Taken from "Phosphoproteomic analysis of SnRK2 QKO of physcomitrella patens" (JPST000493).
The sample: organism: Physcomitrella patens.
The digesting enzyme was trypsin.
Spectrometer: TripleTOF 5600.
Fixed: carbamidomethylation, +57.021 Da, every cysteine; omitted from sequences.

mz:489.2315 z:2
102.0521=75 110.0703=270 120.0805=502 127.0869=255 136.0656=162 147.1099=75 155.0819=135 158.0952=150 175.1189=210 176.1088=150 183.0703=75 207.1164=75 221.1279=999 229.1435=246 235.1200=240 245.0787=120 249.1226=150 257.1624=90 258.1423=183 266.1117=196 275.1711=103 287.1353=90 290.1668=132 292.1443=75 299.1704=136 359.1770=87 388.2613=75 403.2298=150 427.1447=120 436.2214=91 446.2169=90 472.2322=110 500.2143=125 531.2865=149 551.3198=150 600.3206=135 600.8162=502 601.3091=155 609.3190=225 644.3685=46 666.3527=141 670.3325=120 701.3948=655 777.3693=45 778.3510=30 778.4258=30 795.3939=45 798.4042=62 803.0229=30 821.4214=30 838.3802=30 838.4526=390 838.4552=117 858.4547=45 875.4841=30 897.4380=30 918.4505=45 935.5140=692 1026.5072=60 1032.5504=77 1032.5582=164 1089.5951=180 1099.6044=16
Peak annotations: 147.1099 y(1) +K; 275.1711 y(2) +Q; 388.2613 y(3) +L; 551.3198 y(4) +Y; 666.3527 y(5) +D; 795.3939 y(6) +E; 427.1447 b(4); 257.1624 y(2)-H2O; 258.1423 y(2)-NH3; 777.3693 y(6)-H2O; 778.3510 y(6)-NH3; 155.0819 a(2)
Sequences that fit:
- [Gln->pyro-Glu]-QAEDYLQK [high, 90%]
Modified residues: cyclisation to pyroglutamate on the N-terminus
Mass error: -1.8 ppm
Explained intensity: 12%
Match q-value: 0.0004
Precursor neutral mass: 976.448 Da
Probably co-isolated: TFQGPPHGIQVER (3+), giving 175.1189 y(1); 249.1226 b(2); 403.2298 y(3); 531.2865 y(4); 701.3948 y(6); 838.4552 y(7); 935.5140 y(8); 1032.5582 y(9)